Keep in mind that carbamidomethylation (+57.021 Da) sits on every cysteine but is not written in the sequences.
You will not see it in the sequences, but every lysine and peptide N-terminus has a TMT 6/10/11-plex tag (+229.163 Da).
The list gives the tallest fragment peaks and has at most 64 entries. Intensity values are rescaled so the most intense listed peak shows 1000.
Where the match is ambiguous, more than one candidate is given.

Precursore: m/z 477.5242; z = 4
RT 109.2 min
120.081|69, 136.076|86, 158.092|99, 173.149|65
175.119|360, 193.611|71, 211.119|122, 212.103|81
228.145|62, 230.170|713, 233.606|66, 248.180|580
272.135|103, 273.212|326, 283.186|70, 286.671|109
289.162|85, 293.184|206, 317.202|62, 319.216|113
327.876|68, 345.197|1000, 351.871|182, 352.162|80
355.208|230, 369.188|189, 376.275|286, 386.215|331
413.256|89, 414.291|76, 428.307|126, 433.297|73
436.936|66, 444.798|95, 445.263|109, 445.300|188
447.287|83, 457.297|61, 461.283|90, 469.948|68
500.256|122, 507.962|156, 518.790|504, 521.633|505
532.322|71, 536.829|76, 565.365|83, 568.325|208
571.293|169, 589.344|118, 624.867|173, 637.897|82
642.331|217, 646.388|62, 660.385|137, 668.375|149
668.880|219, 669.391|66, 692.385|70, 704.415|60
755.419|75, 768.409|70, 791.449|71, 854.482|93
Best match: DARPLRDVLAANPNR
Chance of being right: 99%
Modifications: only the fixed ones | Monoisotopic mass: 1906.0700 Da | Mass error: -1.2 ppm | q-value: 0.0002 | Order not fixed by the main ion series: A2-R3, L5-D7
Peak identities: 175.119 y1; 289.162 y2; 386.215 y3; 193.611 y3++; 500.256 y4; 571.293 y5; 642.331 y6; 755.419 y7; 854.482 y8; 668.375 y12++; 521.633 y14+++; 345.197 b1; 286.671 b3++; 669.391 b4; 351.871 b7+++; 704.415 b11++; 469.948 b11+++; 507.962 b12+++; 158.092 y1-NH3; 272.135 y2-NH3; 369.188 y3-NH3; 518.790 b7-NH3++; 568.325 b8-NH3++; 624.867 b9-NH3++; 660.385 b10-NH3++; 317.202 a1; 212.103 int NP; 228.145 int AR; 230.170 tag ion; 668.880 y12++ iso1

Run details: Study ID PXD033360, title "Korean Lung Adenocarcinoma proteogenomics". Source organism: Homo sapiens. The sample: material: lung tissue; clinical group: never-smoker lung adenocarcinoma without EGFR or ALK alteration; extract: tryptic peptides, high-pH reversed-phase fraction, global proteome; fraction: 24. Digested with trypsin. These are HCD spectra acquired on Q Exactive.